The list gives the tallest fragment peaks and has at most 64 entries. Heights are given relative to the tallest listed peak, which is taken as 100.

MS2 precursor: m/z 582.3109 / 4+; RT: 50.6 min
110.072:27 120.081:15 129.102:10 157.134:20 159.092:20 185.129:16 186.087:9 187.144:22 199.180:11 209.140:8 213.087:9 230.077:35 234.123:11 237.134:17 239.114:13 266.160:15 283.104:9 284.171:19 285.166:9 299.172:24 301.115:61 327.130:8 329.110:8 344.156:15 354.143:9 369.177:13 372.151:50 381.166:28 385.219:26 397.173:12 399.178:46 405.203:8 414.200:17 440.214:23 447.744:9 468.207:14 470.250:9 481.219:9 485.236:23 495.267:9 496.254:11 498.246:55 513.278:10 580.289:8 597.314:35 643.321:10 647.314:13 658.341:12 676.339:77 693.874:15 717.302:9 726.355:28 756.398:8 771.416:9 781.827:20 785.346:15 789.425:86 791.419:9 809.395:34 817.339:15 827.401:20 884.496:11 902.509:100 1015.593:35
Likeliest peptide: NFHVVETLADNAIIIYQTHK
Match confidence: firm
Also possible: -
Molecular formula: C106H164N28O31
Monoisotopic mass: 2325.2117 Da
Explained intensity: 77%
Cleavages seen: 13 of 19
Organism: Homo sapiens
Observed mass: 2325.214 Da
Order not fixed by the main ion series: N1-H3, A9-A12, H19-K20
Marked peaks: immonium H = 110.072, immonium F = 120.081, y1-H2O = 129.102, int. LA-CO = 157.134, int. LA = 185.129, int. NA = 186.087, int. HV-CO = 209.140, int. DN = 230.077, a2 = 234.123, int. HV = 237.134, int. TH = 239.114, y2-H2O = 266.160, y2 = 284.171, int. NAI = 299.172, int. ADN = 301.115, int. ADNA = 372.151, b3-H2O = 381.166, y3 = 385.219, b3 = 399.178, b7-H2O 2+ = 405.203, int. LADN = 414.200, a4 = 470.250, b4-NH3 = 481.219, y4-H2O = 495.267, y4-NH3 = 496.254, b4 = 498.246, y4 = 513.278, b5-NH3 = 580.289, b5 = 597.314, b12-H2O 2+ = 647.314, y5 = 676.339, y12 2+ = 693.874, b6 = 726.355, y6-H2O = 771.416, y6 = 789.425, b7-H2O = 809.395, b7 = 827.401, y7-H2O = 884.496, y7 = 902.509, y8 = 1015.593

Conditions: Sample organism: Homo sapiens. Fragmentation: HCD.